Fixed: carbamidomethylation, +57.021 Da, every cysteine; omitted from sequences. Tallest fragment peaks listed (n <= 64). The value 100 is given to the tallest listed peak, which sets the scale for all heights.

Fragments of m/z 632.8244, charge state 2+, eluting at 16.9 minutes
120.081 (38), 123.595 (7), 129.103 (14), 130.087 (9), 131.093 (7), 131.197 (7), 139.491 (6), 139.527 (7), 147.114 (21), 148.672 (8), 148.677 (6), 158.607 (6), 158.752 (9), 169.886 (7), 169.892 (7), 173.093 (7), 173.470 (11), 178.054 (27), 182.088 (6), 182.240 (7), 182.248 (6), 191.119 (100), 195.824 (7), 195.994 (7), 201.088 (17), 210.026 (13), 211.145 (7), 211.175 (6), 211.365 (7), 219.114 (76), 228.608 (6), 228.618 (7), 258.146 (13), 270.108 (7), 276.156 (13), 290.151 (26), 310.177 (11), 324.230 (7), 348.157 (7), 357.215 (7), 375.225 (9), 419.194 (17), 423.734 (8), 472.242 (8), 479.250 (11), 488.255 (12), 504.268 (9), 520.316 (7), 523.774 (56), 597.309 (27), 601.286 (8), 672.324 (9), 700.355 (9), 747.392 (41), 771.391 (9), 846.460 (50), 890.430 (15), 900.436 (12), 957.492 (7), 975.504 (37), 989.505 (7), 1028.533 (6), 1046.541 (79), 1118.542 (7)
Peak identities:
- 147.114: y1
- 276.156: y2
- 375.225: y3
- 504.268: y4
- 747.392: y6
- 846.460: y7
- 423.734: y7++
- 975.504: y8
- 488.255: y8++
- 1046.541: y9
- 523.774: y9++
- 597.309: y10++
- 219.114: b2
- 290.151: b3
- 419.194: b4
- 890.430: b8
- 989.505: b9
- 1118.542: b10
- 129.103: y1-H2O
- 130.087: y1-NH3
- 258.146: y2-H2O
- 357.215: y3-H2O
- 957.492: y8-H2O
- 479.250: y8-H2O++
- 1028.533: y9-H2O
- 191.119: a2
- 173.093: int(AE-CO)
- 201.088: int(AE)
- 348.157: int(FAE)
- 472.242: int(EVDK)
- 120.081: Imm-F
Suggested sequence: AFAEVDKEVEK 0.99
Elemental formula: C56H89N13O20
Share of listed intensity explained: 73%
Cleavages seen: 9 of 10
From protein: LL-diaminopimelate aminotransferase (dapC, Q1Q3U7)
Protein positions: 16-26
Cleavage: one end was not made by the enzyme
Stretches of unproven order: D6-K7

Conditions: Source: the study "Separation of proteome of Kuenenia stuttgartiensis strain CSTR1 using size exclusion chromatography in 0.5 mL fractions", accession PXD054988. The specimen is from Candidatus Kuenenia stuttgartensis. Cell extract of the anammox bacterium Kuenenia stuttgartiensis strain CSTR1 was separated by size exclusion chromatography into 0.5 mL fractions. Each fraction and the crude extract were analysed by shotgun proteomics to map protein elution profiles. Recorded for this sample: run type: fraction series; strain: CSTR1; material: cell extract; extract: size exclusion fraction F18 (0.5 mL); fraction: F18. Proteolysis was carried out with trypsin. Fragmentation: HCD; instrument: Orbitrap Fusion.